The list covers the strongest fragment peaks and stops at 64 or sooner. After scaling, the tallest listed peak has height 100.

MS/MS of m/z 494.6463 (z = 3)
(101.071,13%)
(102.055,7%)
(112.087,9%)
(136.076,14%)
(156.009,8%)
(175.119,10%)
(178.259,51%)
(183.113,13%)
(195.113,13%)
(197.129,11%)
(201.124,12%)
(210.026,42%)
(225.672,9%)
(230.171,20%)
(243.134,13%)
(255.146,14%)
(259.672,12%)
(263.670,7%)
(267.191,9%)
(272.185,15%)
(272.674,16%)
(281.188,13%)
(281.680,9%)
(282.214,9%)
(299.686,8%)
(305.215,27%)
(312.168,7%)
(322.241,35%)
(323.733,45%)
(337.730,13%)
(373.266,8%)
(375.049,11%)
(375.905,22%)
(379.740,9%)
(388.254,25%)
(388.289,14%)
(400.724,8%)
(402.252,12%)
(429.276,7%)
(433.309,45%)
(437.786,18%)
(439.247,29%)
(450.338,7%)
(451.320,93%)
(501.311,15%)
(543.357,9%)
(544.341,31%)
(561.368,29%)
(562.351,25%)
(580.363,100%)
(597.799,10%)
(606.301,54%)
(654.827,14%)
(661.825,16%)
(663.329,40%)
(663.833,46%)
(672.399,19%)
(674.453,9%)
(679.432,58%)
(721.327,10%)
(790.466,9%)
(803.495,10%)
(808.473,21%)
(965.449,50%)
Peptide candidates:
1. (tmtpro)-KQLEVEK(tmtpro) (80%)
Precursor neutral mass: 1480.917 Da
What each peak is: 580.36 (y2) | 451.32 (y1) | 679.43 (y3) | 433.31 (b1) | 544.34 (b2-NH3) | 561.37 (b2) | 305.22 (intact tag) | 562.35 (y2-H2O) | 808.47 (y4) | 272.67 (b2-NH3++) | 272.19 (b2-H2O++) | 281.19 (b2++) | 337.73 (b3++) | 101.07 (Q immonium) | 402.25 (b4++) | 803.50 (b4) | 790.47 (y4-H2O) | 281.68 (y2-H2O++) | 674.45 (b3) | 543.36 (b2-H2O) | 102.06 (E immonium)

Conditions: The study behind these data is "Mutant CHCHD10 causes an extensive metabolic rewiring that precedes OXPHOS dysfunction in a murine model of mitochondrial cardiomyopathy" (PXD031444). The sample analysed here came from Mus musculus. Sample conditions: material: heart. Protein cleavage by trypsin. Instrument and fragmentation method: Orbitrap Fusion Lumos, HCD.